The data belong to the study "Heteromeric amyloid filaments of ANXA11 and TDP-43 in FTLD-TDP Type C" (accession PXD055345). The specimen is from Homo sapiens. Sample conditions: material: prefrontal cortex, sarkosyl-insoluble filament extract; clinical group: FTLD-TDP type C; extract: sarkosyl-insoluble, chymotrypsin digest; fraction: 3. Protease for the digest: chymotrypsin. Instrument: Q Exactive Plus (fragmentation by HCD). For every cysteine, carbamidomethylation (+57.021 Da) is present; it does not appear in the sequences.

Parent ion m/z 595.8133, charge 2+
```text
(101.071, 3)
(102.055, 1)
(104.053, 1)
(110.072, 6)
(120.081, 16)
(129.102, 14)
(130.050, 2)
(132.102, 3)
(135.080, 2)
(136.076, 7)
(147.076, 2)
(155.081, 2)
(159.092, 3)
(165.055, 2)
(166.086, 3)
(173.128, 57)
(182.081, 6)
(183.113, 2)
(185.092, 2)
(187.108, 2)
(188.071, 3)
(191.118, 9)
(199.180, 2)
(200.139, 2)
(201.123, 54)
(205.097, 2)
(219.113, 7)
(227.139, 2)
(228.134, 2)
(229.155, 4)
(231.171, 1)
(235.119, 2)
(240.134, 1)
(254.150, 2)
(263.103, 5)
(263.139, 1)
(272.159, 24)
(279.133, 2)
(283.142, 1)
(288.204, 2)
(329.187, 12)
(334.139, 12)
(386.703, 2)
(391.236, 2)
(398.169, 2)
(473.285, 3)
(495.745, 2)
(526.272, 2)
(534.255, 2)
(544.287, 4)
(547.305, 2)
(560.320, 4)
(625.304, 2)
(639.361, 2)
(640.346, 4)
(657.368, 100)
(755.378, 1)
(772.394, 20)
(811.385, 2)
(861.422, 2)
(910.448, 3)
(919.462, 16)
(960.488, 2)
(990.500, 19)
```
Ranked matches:
1) SLAFDPSGQRL | very strong
PTMs: none
Precursor error: +2.4 ppm
Share of listed intensity explained: 78%
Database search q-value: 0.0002
Protein's organism: Homo sapiens
Precursor neutral mass: 1189.612 Da
Identified fragments:
* 132.102 = y1
* 288.204 = y2
* 473.285 = y4
* 560.320 = y5
* 657.368 = y6
* 329.187 = y6++
* 772.394 = y7
* 386.703 = y7++
* 919.462 = y8
* 990.500 = y9
* 201.123 = b2
* 272.159 = b3
* 534.255 = b5
* 639.361 = y6-H2O
* 640.346 = y6-NH3
* 183.113 = b2-H2O
* 254.150 = b3-H2O
* 173.128 = a2
* 185.092 = internal-PS
* 191.118 = internal-AF-CO
* 219.113 = internal-AF
* 263.103 = internal-FD
* 334.139 = internal-AFD
* 526.272 = internal-PSGQR
* 101.071 = Q immonium
* 120.081 = F immonium